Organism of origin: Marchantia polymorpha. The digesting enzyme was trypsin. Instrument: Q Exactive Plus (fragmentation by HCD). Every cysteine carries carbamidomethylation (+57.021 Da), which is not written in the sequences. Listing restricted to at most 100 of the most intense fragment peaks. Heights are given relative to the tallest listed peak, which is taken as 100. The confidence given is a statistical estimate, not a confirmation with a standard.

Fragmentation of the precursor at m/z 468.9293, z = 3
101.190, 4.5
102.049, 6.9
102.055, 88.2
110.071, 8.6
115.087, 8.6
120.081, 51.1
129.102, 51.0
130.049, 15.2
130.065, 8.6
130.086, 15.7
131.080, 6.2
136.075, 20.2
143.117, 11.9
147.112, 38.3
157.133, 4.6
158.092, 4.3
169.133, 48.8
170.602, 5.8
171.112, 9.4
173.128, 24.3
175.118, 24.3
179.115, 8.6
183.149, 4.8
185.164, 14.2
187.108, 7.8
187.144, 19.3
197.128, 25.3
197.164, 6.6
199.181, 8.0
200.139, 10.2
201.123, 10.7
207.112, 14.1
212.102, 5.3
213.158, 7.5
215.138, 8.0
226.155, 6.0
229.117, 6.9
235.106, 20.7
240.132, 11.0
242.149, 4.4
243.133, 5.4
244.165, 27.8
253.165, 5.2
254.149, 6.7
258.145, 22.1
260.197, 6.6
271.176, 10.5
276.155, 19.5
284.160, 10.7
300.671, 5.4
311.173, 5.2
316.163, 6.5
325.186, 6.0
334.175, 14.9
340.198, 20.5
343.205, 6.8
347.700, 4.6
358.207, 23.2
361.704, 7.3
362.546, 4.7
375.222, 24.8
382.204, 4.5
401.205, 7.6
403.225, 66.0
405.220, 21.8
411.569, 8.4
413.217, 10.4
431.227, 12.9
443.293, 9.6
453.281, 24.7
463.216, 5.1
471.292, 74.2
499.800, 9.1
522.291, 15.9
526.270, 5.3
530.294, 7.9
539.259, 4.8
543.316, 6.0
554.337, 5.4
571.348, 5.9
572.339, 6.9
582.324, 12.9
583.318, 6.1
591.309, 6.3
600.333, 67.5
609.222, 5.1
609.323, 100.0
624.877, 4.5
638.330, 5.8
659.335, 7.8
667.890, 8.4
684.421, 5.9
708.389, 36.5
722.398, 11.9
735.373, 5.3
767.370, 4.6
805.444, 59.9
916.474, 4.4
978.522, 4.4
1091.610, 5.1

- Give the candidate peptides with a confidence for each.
  1) KAASLEPVSFVEK: secure

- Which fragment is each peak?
  102.055 (imm(E)), 120.081 (imm(F)), 129.102 (y1-H2O), 130.086 (y1-NH3), 147.112 (y1), 169.133 (PV-CO internal), 170.602 (b4-H2O²⁺), 173.128 (SL-CO internal), 187.108 (VS internal), 197.128 (PV internal), 200.139 (b2), 201.123 (SL internal), 207.112 (SF-CO internal), 215.138 (LE-CO internal), 229.117 (VE internal), 235.106 (SF internal), 243.133 (LE internal), 253.165 (b3-H2O), 254.149 (b3-NH3), 258.145 (y2-H2O), 271.176 (b3), 276.155 (y2), 284.160 (PVS internal), 300.671 (b6²⁺), 316.163 (VSF-H2O internal), 334.175 (VSF internal), 340.198 (b4-H2O), 358.207 (b4), 375.222 (y3), 401.205 (ASLE internal), 403.225 (y7²⁺), 431.227 (PVSF internal), 443.293 (a5), 453.281 (b5-H2O), 463.216 (SFVE internal), 471.292 (b5), 522.291 (y4), 530.294 (PVSFV internal), 572.339 (a6), 582.324 (b6-H2O), 591.309 (y5-H2O), 600.333 (b6), 609.323 (y5), 659.335 (PVSFVE internal), 708.389 (y6), 805.444 (y7), 916.474 (y8-H2O)

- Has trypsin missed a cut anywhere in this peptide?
  After K1; 1 in total.

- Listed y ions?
  y1, y2, y3, y4, y5, y6 and y7.

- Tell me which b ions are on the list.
  b2, b3, b4, b5 and b6.